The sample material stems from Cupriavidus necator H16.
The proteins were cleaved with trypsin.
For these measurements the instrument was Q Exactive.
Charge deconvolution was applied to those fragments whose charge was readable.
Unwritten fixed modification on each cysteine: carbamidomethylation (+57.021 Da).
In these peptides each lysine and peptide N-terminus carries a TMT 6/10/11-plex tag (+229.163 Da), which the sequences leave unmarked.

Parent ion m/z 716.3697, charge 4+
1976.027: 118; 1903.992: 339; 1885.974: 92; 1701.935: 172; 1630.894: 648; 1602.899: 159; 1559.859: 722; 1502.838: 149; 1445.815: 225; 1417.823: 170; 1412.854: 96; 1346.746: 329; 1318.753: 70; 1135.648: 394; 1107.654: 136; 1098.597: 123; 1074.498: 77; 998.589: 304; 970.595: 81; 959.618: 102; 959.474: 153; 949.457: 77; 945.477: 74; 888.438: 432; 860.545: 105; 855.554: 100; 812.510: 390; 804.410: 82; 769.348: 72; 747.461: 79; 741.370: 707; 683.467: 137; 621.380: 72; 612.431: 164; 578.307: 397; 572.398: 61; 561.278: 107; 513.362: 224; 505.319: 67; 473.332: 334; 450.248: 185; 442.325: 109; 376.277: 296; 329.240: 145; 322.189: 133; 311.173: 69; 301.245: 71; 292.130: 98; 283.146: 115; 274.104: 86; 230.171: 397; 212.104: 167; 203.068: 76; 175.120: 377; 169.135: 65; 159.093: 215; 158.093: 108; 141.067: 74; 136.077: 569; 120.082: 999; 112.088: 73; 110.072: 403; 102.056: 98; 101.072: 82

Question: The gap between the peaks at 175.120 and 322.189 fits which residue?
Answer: The difference is 147.069, which corresponds to phenylalanine (F), residue mass 147.068.

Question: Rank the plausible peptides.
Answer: VLAVAEWHPNVGGAASDAFYQQFR
Est. probability: 0.99
Competing matches: none found

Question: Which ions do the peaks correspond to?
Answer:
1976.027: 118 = ?; 1903.992: 339 = b17; 1885.974: 92 = b17-H2O; 1701.935: 172 = b15; 1630.894: 648 = b14; 1602.899: 159 = a14; 1559.859: 722 = b13; 1502.838: 149 = b12; 1445.815: 225 = b11; 1417.823: 170 = a11; 1412.854: 96 = ?; 1346.746: 329 = b10; 1318.753: 70 = a10; 1135.648: 394 = b8; 1107.654: 136 = a8; 1098.597: 123 = ?; 1074.498: 77 = y8; 998.589: 304 = b7; 970.595: 81 = a7; 959.618: 102 = ?; 959.474: 153 = y7; 949.457: 77 = ?; 945.477: 74 = ?; 888.438: 432 = y6; 860.545: 105 = ?; 855.554: 100 = ?; 812.510: 390 = b6; 804.410: 82 = ?; 769.348: 72 = ?; 747.461: 79 = ?; 741.370: 707 = y5; 683.467: 137 = b5; 621.380: 72 = ?; 612.431: 164 = b4; 578.307: 397 = y4; 572.398: 61 = ?; 561.278: 107 = y4-NH3; 513.362: 224 = b3; 505.319: 67 = ?; 473.332: 334 = ?; 450.248: 185 = y3; 442.325: 109 = b2; 376.277: 296 = ?; 329.240: 145 = b1; 322.189: 133 = y2; 311.173: 69 = int. PNV; 301.245: 71 = a1; 292.130: 98 = int. YQ; 283.146: 115 = ?; 274.104: 86 = int. ASD; 230.171: 397 = cleaved tag; 212.104: 167 = int. PN; 203.068: 76 = int. SD; 175.120: 377 = y1; 169.135: 65 = ?; 159.093: 215 = immonium W; 158.093: 108 = y1-NH3; 141.067: 74 = ?; 136.077: 569 = immonium Y; 120.082: 999 = immonium F; 112.088: 73 = immonium R-NH3; 110.072: 403 = immonium H; 102.056: 98 = immonium E; 101.072: 82 = immonium Q

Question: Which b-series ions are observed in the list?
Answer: b1, b2, b3, b4, b5, b6, b7, b8, b10, b11, b12, b13, b14, b15 and b17.

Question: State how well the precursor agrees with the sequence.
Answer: Since the calculated m/z is 716.3686, the error works out to +1.6 ppm.